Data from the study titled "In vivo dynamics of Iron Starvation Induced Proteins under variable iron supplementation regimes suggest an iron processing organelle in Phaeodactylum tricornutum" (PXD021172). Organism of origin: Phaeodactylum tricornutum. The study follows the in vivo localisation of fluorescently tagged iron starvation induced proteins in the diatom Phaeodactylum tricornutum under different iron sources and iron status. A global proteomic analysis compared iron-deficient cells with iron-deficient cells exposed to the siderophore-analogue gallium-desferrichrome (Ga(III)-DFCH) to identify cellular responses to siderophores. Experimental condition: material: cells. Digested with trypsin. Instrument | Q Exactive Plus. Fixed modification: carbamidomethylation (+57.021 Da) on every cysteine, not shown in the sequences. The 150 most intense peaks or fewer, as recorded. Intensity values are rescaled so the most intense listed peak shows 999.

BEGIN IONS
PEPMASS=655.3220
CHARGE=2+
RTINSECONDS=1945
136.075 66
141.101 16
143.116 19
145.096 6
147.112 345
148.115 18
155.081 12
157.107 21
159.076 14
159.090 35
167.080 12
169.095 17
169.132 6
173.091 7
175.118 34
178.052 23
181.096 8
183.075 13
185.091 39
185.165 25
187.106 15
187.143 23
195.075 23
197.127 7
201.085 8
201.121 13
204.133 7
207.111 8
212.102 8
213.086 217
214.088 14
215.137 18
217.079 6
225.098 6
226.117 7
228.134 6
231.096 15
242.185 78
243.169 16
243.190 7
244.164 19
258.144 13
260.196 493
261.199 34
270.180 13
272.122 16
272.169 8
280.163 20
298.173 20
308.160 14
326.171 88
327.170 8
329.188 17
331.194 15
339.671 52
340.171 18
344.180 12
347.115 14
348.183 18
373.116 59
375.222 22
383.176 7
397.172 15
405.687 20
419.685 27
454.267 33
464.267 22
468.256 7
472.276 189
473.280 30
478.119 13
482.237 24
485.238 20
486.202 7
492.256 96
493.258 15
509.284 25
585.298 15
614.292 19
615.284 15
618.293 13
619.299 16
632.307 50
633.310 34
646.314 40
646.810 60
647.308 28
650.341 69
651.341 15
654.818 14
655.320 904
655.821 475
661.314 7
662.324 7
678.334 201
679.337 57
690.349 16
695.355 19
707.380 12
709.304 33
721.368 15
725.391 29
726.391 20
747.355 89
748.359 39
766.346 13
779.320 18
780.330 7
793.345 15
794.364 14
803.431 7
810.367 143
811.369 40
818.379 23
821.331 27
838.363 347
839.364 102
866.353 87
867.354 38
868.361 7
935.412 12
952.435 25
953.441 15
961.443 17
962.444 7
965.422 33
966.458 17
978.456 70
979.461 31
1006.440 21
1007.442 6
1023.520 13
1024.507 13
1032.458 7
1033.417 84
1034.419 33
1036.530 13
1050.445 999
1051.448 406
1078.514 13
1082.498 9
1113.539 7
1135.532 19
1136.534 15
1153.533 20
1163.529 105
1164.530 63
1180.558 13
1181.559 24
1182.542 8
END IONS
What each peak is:
b8: 1050.445
p++: 655.320
y2: 260.196
p++ isotope: 655.821
b8 isotope: 1051.448
b6: 838.363
y1: 147.112
int PD: 213.086
b5: 678.334
y4: 472.276
a6: 810.367
b9: 1163.529
b6 isotope: 839.364
b4: 492.256
int PDL: 326.171
b8-NH3: 1033.417
y2-H2O: 242.185
a5: 650.341
Imm-Y: 136.075
b9 isotope: 1164.530
p-NH3++: 646.810
int CPD: 373.116
b5 isotope: 679.337
b5++: 339.671
y5: 632.307
p-H2O++: 646.314
a6 isotope: 811.369
int PD-CO: 185.091
Imm-W: 159.090
y2 isotope: 261.199
y5 isotope: 633.310
b8-NH3 isotope: 1034.419
y4-H2O: 454.267
y4 isotope: 473.280
p-NH3++ isotope: 647.308
b6++: 419.685
b6-NH3: 821.331
y6: 818.379
y3: 375.222
y9: 1153.533
y9-H2O: 1135.532
y5-H2O: 614.292
y1 isotope: 148.115
b5++ isotope: 340.171
b3: 329.188
y2-NH3: 243.169
a5 isotope: 651.341
y5-NH3: 615.284
b4 isotope: 493.258
y9-H2O isotope: 1136.534
int WC: 347.115
int PD isotope: 214.088
int AT-H2O: 155.081
b7: 935.412
y8: 1082.498
b5-NH3: 661.314
int CPDL: 486.202
y2-H2O isotope: 243.190
int AT: 173.091
int AT-CO: 145.096
Call: RATYWCPDLK (prob. 99%)
Monoisotopic mass: 1308.6285 Da
Matched intensity: 80%
Bond coverage: 9 of 9
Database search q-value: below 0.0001